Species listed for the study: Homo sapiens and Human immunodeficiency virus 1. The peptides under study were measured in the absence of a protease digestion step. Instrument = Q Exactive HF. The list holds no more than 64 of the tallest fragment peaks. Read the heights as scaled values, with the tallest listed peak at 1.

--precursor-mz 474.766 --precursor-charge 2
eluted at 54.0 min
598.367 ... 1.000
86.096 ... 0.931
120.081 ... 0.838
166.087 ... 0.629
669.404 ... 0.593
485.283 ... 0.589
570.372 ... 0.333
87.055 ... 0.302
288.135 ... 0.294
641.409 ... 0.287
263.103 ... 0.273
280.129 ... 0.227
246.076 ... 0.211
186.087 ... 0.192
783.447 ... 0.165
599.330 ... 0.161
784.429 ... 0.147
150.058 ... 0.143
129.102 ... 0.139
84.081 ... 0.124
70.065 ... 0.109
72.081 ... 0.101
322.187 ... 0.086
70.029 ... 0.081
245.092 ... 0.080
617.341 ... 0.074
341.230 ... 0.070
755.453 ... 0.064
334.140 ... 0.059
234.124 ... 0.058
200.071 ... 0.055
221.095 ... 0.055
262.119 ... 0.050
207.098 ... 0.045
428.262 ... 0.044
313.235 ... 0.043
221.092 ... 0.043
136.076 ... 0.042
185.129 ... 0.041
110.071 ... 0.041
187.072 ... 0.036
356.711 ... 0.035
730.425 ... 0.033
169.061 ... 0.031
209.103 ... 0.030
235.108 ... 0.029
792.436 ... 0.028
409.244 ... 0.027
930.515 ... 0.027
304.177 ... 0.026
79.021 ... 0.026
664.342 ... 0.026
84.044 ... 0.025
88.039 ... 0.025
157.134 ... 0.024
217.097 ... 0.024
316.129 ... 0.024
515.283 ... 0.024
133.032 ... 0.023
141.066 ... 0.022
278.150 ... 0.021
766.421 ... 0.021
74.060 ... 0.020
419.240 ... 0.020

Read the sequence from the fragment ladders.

The precursor, m/z 474.766 with charge state 2+, has neutral mass 947.517 Da.

For the b series, read from the N-terminus and start from a proton (1.007):
b 341.230: +340.223 = an unresolved gap
b 428.262: +87.032 = S
b 485.283: +57.021 = G
b 598.367: +113.084 = L/I
b 669.404: +71.037 = A
b 783.447: +114.043 = N
Delta mass, final b ion to full peptide (MH+ minus water): 147.07 = F

Result: <gap 340.223>SGLANF, incomplete where a mass is shown. I and L are not distinguished.

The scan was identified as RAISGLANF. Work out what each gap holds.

- RAI: calculated 340.222, observed 340.223
The whole peptide comes to 947.519 Da, against 947.517 measured.

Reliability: 99%
Fragment assignments:
86.096 Imm-L/I
87.055 Imm-N
120.081 Imm-F
157.134 internal-AI-CO
166.087 y1
185.129 internal-AI
186.087 internal-AN
262.119 y2-H2O
263.103 y2-NH3
280.129 y2
313.235 a3
334.140 y3-NH3
341.230 b3
428.262 b4
485.283 b5
570.372 a6
598.367 b6
641.409 a7
669.404 b7
755.453 a8
766.421 b8-NH3
783.447 b8